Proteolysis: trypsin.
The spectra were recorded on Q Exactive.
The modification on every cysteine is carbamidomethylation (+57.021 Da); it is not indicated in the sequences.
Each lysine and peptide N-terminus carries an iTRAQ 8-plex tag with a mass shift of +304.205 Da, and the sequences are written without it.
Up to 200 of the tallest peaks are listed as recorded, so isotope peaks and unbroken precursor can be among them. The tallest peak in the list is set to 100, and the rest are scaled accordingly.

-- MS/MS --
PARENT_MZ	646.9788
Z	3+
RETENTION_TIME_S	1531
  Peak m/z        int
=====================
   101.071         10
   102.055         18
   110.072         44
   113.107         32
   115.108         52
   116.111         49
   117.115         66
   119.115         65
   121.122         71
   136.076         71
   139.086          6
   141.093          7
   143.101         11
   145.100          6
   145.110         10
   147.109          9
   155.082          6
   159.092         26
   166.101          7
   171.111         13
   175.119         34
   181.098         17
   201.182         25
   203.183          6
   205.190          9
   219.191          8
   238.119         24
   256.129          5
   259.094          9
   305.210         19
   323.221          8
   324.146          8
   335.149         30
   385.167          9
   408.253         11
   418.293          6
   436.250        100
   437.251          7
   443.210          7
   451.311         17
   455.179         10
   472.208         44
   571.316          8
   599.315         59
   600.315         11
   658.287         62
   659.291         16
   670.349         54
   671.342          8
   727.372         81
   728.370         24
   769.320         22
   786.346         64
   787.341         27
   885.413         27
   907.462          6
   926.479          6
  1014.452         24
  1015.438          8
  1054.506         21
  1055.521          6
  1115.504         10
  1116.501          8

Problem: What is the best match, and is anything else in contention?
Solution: MYAGPTEVQWHCR (confidence 99%)

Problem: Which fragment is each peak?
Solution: 101.071 Q immonium; 102.055 E immonium; 110.072 H immonium; 113.107 reporter ion; 115.108 reporter ion; 116.111 reporter ion; 117.115 reporter ion; 119.115 reporter ion; 121.122 reporter ion; 136.076 Y immonium; 155.082 GP internal; 159.092 W immonium; 175.119 y1; 238.119 GPT-H2O internal; 256.129 GPT internal; 305.210 whole tag; 324.146 WH internal; 335.149 y2; 385.167 y5-NH3(2+); 408.253 a1; 436.250 b1; 437.251 b1 iso1; 443.210 y6(2+); 455.179 y3-NH3; 472.208 y3; 571.316 a2; 599.315 b2; 600.315 b2 iso1; 658.287 y4; 659.291 y4 iso1; 670.349 b3; 727.372 b4; 728.370 b4 iso1; 769.320 y5-NH3; 786.346 y5; 885.413 y6; 907.462 b6-H2O; 1014.452 y7; 1054.506 b7; 1115.504 y8; 1116.501 y8 iso1

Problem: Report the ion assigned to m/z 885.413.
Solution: m/z 885.413 is y6: the last 6 residues (VQWHCR), charge 1+.

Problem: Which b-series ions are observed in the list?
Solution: b1, b2, b3, b4 and b7.